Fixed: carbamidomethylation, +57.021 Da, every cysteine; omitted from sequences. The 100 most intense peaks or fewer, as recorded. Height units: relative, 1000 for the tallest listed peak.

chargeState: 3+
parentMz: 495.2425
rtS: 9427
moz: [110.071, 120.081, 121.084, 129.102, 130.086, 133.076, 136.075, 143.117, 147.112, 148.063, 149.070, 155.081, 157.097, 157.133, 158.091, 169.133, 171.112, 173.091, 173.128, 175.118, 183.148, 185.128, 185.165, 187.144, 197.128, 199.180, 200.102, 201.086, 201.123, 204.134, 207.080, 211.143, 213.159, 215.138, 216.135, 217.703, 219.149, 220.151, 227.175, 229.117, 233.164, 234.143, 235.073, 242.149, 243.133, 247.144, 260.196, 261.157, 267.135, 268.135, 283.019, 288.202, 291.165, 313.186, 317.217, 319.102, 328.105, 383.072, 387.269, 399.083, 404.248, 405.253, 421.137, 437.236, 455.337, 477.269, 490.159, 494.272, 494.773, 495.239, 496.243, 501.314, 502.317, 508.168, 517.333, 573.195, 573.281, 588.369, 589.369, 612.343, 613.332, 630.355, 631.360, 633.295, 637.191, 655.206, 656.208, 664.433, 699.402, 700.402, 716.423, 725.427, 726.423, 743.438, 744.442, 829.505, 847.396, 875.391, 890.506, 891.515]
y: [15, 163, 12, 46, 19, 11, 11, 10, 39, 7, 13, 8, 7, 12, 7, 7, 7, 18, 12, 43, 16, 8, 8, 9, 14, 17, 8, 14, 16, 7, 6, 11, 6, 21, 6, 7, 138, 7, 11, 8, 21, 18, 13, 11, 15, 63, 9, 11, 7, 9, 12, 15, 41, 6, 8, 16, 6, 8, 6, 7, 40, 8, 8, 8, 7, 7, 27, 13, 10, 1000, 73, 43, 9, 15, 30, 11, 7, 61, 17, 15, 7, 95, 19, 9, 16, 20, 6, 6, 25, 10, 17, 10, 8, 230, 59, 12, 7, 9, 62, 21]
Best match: M[Oxidation]SADSM[Oxidation]LQALLGSK
Certainty: 0.99
Chemical formula: C60H106N16O23S2; Error: -0.1 ppm; Explained intensity: 48%; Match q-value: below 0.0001; Protein: Troponin I type 2B (skeletal, fast), Tandem duplicate 2 (tnni2b.2, Q6DHP2); Position in protein: 113-126; Protein's organism: Danio rerio
Interpreted peaks:
147.112	y1
234.143	y2
291.165	y3
404.248	y4
517.333	y5
588.369	y6
716.423	y7
829.505	y8
235.073	b2
421.137	b4
508.168	b5
655.206	b6
129.102	y1-H2O
130.086	y1-NH3
216.135	y2-H2O
699.402	y7-NH3
490.159	b5-H2O
637.191	b6-H2O
207.080	a2
495.239	parent³⁺
313.186	internal LQA
405.253	y4 M+1
589.369	y6 M+1
656.208	b6 M+1
700.402	y7-NH3 M+1

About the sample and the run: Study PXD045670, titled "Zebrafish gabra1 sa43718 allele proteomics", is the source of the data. The sample was taken from Danio rerio. Experimental condition: material: whole brain homogenate. The digesting enzyme was trypsin. Mass spectrometer: Q Exactive.